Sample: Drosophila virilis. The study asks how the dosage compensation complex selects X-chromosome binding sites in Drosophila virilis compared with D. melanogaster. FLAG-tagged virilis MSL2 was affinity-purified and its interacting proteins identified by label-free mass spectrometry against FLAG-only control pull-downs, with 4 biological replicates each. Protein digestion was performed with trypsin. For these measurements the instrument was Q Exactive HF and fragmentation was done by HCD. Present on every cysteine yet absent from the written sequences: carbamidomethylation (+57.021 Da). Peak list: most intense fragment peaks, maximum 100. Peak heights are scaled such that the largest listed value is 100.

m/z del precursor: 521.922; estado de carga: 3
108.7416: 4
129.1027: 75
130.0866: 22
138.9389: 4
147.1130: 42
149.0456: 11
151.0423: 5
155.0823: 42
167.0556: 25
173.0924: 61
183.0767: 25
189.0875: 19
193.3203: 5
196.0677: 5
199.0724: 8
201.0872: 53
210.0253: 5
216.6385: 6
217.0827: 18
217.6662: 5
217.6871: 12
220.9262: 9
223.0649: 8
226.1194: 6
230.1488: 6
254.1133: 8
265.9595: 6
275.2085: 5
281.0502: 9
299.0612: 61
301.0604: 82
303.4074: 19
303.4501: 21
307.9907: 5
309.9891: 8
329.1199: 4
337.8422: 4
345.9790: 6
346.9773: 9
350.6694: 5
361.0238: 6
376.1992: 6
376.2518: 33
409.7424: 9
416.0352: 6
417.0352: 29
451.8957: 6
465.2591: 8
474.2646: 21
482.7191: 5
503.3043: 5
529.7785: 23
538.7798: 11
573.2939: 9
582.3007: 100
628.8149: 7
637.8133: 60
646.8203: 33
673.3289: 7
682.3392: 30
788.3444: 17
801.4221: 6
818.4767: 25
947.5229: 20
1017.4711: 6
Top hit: EAAESEEGAKADTKK
Certainty: confident, 99%
Alternatives: n/a
PTMs: none
Formula: C63H106N18O28
Calculated monoisotopic mass: 1562.7424 Da
Bonds covered: 9 of 14
Peak assignments: 129.1027: y1-H2O; 130.0866: y1-NH3; 147.1130: y1; 173.0924: a2; 183.0767: b2-H2O; 189.0875: int(ES-CO); 199.0724: int(ES-H2O); 201.0872: b2; 217.0827: int(ES); 230.1488: int(TK); 254.1133: b3-H2O; 275.2085: y2; 376.2518: y3; 409.7424: y8++; 465.2591: y9-H2O++; 474.2646: y9++; 529.7785: y10-H2O++; 538.7798: y10++; 573.2939: y11-H2O++; 582.3007: y11++; 637.8133: y12-H2O++; 646.8203: y12++; 673.3289: y13-H2O++; 682.3392: y13++; 818.4767: y8; 947.5229: y9